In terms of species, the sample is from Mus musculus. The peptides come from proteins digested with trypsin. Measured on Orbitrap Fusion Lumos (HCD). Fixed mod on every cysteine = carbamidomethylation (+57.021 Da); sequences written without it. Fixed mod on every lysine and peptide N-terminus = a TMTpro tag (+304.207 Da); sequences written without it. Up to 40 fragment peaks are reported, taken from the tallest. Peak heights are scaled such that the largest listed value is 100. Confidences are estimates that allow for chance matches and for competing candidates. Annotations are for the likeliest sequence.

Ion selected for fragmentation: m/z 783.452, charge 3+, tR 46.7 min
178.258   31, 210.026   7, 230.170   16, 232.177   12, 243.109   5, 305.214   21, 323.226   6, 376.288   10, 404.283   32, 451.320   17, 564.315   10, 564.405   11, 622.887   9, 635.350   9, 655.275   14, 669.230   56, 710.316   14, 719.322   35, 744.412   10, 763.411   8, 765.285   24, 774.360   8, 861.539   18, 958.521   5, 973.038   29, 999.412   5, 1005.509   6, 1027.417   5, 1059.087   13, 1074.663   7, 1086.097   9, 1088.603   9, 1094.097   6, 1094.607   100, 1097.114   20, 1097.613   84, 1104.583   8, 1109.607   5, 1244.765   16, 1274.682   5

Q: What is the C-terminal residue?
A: K, that is, lysine.

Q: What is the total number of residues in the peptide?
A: Residues: 16.

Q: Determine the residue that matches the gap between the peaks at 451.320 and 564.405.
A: The separation is 113.085, consistent with leucine or isoleucine (L/I) at residue mass 113.084.

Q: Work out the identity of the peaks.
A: y1 at 451.320, y2 at 564.405, y5 at 861.539, y7 at 1074.663, y9 at 1244.765, y9++ at 622.887, y15++ at 973.038, b1 at 404.283, b2 at 564.315, b3 at 635.350, b4 at 763.411, b6 at 1005.509, b7 at 1104.583, b9 at 1274.682, b11++ at 744.412, a1 at 376.288, cleaved tag at 305.214

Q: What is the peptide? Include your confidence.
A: VCAQNQVGIGRPAELK (0.99)

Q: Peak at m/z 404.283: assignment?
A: That's b1 at m/z 404.283, in other words the first residue (V), charge 1+.

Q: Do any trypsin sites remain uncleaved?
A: No, none.

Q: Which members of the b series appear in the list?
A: b1, b2, b3, b4, b6, b7, b9 and b11.

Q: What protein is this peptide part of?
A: Titin (Ttn, A2ASS6), residues 20366 to 20381.